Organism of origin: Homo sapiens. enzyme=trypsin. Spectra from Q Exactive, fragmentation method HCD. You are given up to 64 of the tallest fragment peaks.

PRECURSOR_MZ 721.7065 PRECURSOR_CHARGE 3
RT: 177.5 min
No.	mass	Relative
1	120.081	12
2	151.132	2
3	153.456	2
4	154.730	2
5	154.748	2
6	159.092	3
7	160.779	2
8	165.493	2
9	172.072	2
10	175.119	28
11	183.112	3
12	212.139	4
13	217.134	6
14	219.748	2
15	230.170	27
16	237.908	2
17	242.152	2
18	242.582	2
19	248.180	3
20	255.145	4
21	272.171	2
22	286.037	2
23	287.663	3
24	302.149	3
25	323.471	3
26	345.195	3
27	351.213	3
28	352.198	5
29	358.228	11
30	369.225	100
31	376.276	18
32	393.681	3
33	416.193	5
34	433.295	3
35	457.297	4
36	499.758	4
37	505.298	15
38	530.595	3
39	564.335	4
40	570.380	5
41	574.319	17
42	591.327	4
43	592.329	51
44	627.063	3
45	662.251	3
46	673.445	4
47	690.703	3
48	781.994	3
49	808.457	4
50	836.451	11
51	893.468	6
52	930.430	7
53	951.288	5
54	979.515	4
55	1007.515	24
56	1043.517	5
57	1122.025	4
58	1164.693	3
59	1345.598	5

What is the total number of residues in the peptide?
It contains 18 residues.

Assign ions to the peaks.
{"175.119": "y1", "272.171": "y2", "369.225": "y3", "930.430": "y8", "1043.517": "y9", "358.228": "b2", "505.298": "b3", "592.329": "b4", "836.451": "b6", "893.468": "b7", "1007.515": "b8", "255.145": "y2-NH3", "351.213": "y3-H2O", "352.198": "y3-NH3", "574.319": "b4-H2O", "564.335": "a4", "808.457": "a6", "979.515": "a8", "172.072": "int GN", "302.149": "int PFG", "416.193": "int PFGN", "120.081": "immonium F", "230.170": "whole tag"}

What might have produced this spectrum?
(+229.16)-GAFSPFGNIIDLSMDPPR
Confidence: 99%
Alternative assignments: none found

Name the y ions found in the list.
y1, y2, y3, y8 and y9.

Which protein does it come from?
Negative elongation factor E (NELFE, P18615), residues 278 to 295.